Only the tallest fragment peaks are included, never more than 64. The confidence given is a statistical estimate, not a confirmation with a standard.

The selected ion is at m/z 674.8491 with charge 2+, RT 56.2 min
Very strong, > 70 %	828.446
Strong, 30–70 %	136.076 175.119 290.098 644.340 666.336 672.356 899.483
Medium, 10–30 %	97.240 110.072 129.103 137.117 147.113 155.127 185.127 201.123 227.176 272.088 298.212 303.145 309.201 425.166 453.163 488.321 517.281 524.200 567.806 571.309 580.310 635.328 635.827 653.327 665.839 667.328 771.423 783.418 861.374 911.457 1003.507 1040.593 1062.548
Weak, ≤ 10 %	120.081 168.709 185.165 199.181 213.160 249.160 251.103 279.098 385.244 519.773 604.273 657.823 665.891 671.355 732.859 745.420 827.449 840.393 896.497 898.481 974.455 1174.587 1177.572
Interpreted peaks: 136.076 immonium Y, 175.119 y1, 488.321 y4, 571.309 y9-18(2+), 580.310 y9(2+), 604.273 b4, 665.839 precursor-18(2+), 666.336 precursor-17(2+), 745.420 y6, 861.374 b6, 974.455 b7, 1003.507 y8, 1174.587 b9
Suggested sequence: (+26.02)-YREEQEITVR
Probability correct: 65%
Other candidates: nothing close
Measured neutral mass: 1347.684 Da

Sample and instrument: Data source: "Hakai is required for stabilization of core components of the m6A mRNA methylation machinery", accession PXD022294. The sample was taken from Drosophila melanogaster. Sample details: strain: S2R+; material: cells; silac mix: Hakai knockdown (heavy) vs lacZ control knockdown (light), forward. The proteins were cleaved with trypsin. The spectra come from Q Exactive Plus, and fragmentation was by HCD.